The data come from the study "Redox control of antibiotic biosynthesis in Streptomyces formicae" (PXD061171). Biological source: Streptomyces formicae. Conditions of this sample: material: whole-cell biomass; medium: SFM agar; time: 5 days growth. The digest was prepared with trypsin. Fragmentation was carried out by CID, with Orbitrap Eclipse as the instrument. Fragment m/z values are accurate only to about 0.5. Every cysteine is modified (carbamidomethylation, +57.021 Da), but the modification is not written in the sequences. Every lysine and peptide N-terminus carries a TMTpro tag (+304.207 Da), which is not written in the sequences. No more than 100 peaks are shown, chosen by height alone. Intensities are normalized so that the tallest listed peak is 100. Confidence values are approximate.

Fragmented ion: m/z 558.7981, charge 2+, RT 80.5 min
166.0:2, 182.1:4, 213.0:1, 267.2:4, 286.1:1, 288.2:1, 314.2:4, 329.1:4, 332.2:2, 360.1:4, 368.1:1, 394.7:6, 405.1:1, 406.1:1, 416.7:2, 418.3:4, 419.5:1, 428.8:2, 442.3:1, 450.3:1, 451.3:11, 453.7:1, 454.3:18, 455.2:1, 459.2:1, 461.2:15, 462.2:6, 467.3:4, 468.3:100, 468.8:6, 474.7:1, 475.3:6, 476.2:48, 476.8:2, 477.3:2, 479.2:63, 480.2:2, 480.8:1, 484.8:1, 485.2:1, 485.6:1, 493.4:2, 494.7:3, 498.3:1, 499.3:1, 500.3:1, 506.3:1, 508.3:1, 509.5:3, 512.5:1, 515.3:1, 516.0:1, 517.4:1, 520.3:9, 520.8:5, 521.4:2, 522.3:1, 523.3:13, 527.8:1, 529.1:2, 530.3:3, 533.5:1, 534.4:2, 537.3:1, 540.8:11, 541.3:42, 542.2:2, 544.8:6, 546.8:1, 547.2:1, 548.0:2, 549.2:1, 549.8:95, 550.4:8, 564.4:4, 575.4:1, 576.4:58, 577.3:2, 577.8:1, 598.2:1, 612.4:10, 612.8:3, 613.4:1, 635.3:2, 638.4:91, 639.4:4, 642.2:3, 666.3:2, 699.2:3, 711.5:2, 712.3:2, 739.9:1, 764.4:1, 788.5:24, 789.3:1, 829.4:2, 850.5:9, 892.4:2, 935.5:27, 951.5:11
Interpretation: IGYPDTF (fairly high, 95%)
PTMs: only the fixed ones; Molecular formula: C47[13C]7H78N8[15N]2O15; Theoretical neutral mass: 1115.5824 Da; Mass error: -0.6 ppm; Intensity explained: 38%; From protein: Peptidase, M13 family (PepO) (KY5_7856, A0A291QN07); Protein positions: 395-401; Organism: Streptomyces formicae; Observed mass: 1115.582 Da; Cleavage: one end was not made by the enzyme; Order not fixed by the main ion series: P4-D5
Ion assignments:
mz,ion
267.2,y2
418.3,b1
461.2,y4-H2O
462.2,y4-H2O isotope
475.3,b2
479.2,y4
480.2,y4 isotope
549.8,prec-H2O++
638.4,b3
639.4,b3 isotope
642.2,y5
699.2,y6
850.5,b5
951.5,b6